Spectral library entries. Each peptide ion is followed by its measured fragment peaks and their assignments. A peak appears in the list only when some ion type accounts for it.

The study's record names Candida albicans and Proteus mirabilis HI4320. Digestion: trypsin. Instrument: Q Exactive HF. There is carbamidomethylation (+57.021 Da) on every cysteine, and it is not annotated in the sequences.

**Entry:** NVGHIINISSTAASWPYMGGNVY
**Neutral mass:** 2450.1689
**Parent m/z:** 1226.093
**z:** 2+
# mass/charge	Abundance	label
136.076	190	immonium Y
159.091	543	immonium W
167.093	117	internal GH-CO
172.072	157	internal GN
186.123	275	a2+
195.089	176	internal GH
214.119	204	b2+
229.093	444	internal GGN
233.128	604	internal PY-CO
261.123	869	internal PY
271.141	103	b3+
281.149	105	y2+
308.172	185	internal GHI
328.161	462	internal GGNV
360.134	257	internal MGGN
380.205	232	a4+
391.172	121	b4-NH3+
392.164	322	internal PYM
408.199	945	b4+
447.204	112	internal WPY
449.187	138	internal PYMG
493.288	366	a5+
504.257	156	b5-NH3+
521.283	999	b5+
606.373	179	a6+
617.342	113	b6-NH3+
620.250	583	internal PYMGGN
634.367	577	b6+
731.381	143	b7-NH3+
748.410	409	b7+
833.496	137	a8+
844.468	162	b8-NH3+
861.493	681	b8+
900.391	480	y8+
930.512	119	b9-H2O+
948.523	155	b9+
1118.598	97	b11-H2O+
1189.621	127	b12-H2O+
1278.679	256	b13+
1347.700	201	b14-H2O+
1365.701	118	b14+
1534.767	115	b15-NH3+
Est. probability: 0.99